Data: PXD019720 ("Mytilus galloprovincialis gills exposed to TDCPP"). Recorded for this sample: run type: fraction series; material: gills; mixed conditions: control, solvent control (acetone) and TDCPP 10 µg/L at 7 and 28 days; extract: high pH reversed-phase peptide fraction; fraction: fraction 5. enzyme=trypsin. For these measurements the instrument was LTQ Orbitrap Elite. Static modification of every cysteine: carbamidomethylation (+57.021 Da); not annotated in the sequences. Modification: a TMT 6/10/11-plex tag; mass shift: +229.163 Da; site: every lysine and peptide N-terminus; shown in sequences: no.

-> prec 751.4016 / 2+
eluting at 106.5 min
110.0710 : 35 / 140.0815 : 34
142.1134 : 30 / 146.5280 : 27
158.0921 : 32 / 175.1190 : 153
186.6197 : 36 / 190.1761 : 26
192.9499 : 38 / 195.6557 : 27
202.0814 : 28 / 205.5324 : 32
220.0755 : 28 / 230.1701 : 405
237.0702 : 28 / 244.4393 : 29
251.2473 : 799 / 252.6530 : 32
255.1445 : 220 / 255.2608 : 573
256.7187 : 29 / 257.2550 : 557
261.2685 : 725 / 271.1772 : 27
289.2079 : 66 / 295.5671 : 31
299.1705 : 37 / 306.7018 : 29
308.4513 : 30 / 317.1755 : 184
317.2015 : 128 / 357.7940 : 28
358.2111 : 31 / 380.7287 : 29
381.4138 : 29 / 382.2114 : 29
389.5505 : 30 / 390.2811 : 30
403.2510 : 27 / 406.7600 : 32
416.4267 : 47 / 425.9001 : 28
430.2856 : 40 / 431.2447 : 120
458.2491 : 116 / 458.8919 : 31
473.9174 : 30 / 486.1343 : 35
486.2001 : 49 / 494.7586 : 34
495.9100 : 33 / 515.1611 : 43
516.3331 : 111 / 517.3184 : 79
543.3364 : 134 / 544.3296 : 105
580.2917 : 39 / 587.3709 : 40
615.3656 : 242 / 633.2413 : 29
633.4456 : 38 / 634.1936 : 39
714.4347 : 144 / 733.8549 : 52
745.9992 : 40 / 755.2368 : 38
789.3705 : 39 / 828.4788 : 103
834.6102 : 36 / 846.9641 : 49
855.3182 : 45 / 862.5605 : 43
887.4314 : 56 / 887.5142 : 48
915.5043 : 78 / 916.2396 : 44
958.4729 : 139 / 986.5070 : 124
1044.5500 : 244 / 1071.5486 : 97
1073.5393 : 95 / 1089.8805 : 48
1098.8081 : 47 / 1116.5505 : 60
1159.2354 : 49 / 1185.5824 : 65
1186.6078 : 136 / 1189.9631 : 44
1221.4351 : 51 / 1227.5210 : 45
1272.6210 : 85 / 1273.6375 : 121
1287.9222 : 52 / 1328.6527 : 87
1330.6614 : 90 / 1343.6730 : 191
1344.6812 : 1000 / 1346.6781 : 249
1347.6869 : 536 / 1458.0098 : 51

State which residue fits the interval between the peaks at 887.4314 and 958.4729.
The spacing comes out at 71.0415. That corresponds to alanine (A), residue mass 71.0371.

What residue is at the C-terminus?
Arginine, written R.

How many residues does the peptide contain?
11 residues long.

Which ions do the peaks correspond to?
mz,ion
175.12,y1 +R
458.25,y3 +WP
887.43,y7
958.47,y8 +A
1071.55,y9 +L
1185.58,y10 +N
317.20,b1 +S
431.24,b2 +N
544.33,b3 +L
615.37,b4 +A
714.43,b5 +V
828.48,b6 +N
915.50,b7 +S
1044.55,b8 +E
158.09,y1-NH3
255.14,y2-NH3
289.21,a1
403.25,a2
516.33,a3
587.37,a4
887.51,a7
299.17,internal NLA
230.17,tag ion

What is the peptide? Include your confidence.
1. SNLAVNSEWPR, 99%

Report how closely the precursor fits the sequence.
With a calculated m/z of 751.4017, the error comes to -0.1 ppm.